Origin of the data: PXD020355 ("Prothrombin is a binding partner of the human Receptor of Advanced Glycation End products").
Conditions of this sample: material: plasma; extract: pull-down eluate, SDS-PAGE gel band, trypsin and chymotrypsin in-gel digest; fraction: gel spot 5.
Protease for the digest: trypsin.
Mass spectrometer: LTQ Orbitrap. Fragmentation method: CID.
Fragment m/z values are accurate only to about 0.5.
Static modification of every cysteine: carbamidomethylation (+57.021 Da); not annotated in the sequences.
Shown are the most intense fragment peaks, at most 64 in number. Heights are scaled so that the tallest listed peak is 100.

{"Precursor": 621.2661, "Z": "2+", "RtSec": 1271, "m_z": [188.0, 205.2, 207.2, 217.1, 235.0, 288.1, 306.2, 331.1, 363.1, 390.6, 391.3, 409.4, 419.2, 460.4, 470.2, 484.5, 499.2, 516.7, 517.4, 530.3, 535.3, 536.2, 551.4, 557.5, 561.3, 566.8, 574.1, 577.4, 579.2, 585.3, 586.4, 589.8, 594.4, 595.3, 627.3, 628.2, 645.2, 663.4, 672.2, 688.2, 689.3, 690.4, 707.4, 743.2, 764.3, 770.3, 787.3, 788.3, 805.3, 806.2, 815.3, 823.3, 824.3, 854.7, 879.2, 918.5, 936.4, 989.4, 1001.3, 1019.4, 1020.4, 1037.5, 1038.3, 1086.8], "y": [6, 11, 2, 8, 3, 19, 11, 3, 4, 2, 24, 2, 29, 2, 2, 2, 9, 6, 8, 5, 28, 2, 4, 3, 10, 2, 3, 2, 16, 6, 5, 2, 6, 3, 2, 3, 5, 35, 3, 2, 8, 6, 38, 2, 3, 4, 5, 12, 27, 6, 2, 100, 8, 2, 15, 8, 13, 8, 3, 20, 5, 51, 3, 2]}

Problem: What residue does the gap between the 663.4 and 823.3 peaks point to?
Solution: They sit 159.9 apart, and that matches cysteine (C) with carbamidomethylation (residue mass 160.0).

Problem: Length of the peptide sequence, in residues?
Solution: Its length is 11 residues.

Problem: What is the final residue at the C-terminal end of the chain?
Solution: Tryptophan, W.

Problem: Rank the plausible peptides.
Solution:
1. FSAICQGDGTW, probability 0.99

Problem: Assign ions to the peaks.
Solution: 205.2 (y1), 363.1 (y3), 535.3 (y5), 663.4 (y6), 823.3 (y7), 235.0 (b2), 419.2 (b4), 579.2 (b5), 707.4 (b6), 764.3 (b7), 1037.5 (b10), 645.2 (y6-H2O), 805.3 (y7-H2O), 989.4 (y9-H2O), 217.1 (b2-H2O), 561.3 (b5-H2O), 689.3 (b6-H2O), 1019.4 (b10-H2O), 207.2 (a2), 391.3 (a4), 288.1 (b3-H2O or y2-H2O), 306.2 (y2 or b3), 918.5 (b9-H2O or y8-H2O), 936.4 (y8 or b9), 536.2 (y5 iso1), 824.3 (y7 iso1), 1038.3 (b10 iso1)

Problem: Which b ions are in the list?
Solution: b2, b4, b5, b6, b7 and b10.

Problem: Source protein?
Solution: C4b-binding protein alpha chain (C4BPA, P04003), residues 405 to 415.